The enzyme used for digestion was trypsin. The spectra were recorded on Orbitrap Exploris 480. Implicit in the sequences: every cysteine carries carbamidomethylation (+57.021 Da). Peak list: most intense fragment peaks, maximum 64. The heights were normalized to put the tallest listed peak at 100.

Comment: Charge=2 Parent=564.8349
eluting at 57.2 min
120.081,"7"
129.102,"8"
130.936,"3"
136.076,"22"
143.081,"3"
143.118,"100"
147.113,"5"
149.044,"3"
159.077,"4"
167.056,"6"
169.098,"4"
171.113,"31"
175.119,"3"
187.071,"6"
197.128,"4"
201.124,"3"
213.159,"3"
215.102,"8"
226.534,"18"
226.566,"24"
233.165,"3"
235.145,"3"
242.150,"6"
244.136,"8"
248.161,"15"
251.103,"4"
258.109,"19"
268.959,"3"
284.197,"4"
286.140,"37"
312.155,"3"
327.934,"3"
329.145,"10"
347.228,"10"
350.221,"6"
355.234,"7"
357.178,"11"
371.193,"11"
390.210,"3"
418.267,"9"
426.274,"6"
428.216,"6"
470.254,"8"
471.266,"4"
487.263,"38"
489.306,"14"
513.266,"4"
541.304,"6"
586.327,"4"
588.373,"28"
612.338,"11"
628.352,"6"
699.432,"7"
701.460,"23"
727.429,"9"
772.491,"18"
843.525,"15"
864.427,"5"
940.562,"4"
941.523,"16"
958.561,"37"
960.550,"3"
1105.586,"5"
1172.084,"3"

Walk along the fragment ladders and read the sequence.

Precursor record: m/z 564.8349 | charge 2+ | neutral mass 1127.655 Da.

For the y series, read from the C-terminus and start from water plus a proton (19.018):
y1 147.113: +128.095 = K
y2 248.161: +101.048 = T
y3 347.228: +99.067 = V
y4 418.267: +71.039 = A
y5 489.306: +71.039 = A
y6 588.373: +99.067 = V
y7 701.460: +113.087 = L/I
y8 772.491: +71.031 = A
y9 843.525: +71.034 = A
y10 958.561: +115.036 = D
From the final y ion to the whole peptide (MH+): 170.10 = a gap that may be A + V, or G + L/I (this step gives no order)

Start at 1.007 (a proton) and follow the b series from the N-terminus:
b2 171.113: +170.106 = a gap that may be A + V, or G + L/I (this step gives no order)
b3 286.140: +115.027 = D
b4 357.178: +71.038 = A
b5 428.216: +71.038 = A
b6 541.304: +113.088 = L/I

Putting the steps together: <170.106>DAALVAAVTK. This is not a full sequence. Each L may be isoleucine.

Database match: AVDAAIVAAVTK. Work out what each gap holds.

Gap 170.106 -> AV (170.106)
The whole peptide comes to 1127.655 Da, against 1127.655 measured.

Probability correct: 0.99
Identified fragments:
ion	m/z
y1-18	129.102
int(AA)	143.081
a2	143.118
y1	147.113
int(DA-28)	159.077
b2	171.113
int(DA)	187.071
int(VT)	201.124
int(IV)	213.159
int(VD)	215.102
int(VAA)	242.150
y2	248.161
int(DAA)	258.109
int(AIV)	284.197
b3	286.140
y3	347.228
int(AAIV)	355.234
b4	357.178
int(DAAI)	371.193
y4	418.267
b5	428.216
y10-17^2+	471.266
y5	489.306
b6	541.304
y6	588.373
y7	701.460
y8	772.491
y9	843.525
y10-18	940.562
y10-17	941.523
y10	958.561
Likely co-fragmented peptide: LGRFPGVVDYVPAGSR (3+, m/z 563.97): y1 175.119, y4 390.210, y5 487.263, b7 727.429, y8 864.427